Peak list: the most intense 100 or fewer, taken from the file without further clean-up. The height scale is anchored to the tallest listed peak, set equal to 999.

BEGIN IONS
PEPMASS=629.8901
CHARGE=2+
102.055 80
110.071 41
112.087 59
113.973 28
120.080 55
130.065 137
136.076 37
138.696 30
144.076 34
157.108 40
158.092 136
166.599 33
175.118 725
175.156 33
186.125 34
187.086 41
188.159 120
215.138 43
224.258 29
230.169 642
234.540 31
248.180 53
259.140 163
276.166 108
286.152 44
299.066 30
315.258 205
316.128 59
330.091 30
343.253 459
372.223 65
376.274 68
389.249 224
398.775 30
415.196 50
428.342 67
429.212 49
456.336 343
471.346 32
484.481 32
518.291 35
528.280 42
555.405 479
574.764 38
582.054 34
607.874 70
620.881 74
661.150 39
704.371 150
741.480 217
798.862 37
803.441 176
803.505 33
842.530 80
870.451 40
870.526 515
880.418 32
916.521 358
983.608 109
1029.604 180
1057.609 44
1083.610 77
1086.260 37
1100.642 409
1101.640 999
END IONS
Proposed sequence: [+229.1629]-LIVWELTR
Est. probability: 99%
Lower-ranked matches: none close
Mods: a TMT 6/10/11-plex tag on the N-terminus | Calculated mass: 1257.7648 Da | Residues the ladder does not order: none
Ion assignments:
- imm. E, 102.055
- imm. R-NH3, 112.087
- y1-H2O, 157.108
- y1-NH3, 158.092
- y1, 175.118
- int(LT), 215.138
- cleaved tag, 230.169
- y2-NH3, 259.140
- y2, 276.166
- int(VW), 286.152
- a1, 315.258
- int(WE), 316.128
- b1, 343.253
- y3-NH3, 372.223
- y3, 389.249
- int(VWE), 415.196
- a2, 428.342
- int(WEL), 429.212
- b2, 456.336
- y4, 518.291
- int(IVWE), 528.280
- b3, 555.405
- p-H2O^2, 620.881
- y5, 704.371
- b4, 741.480
- y6, 803.441
- a5, 842.530
- b5, 870.526
- y7, 916.521
- b6, 983.608

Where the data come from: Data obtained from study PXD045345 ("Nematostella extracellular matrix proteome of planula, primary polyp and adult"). Sample: Nematostella vectensis. Sample conditions: material: decellularized mesoglea (extracellular matrix). Protein cleavage by trypsin. Tandem mass spectra were obtained on Q Exactive.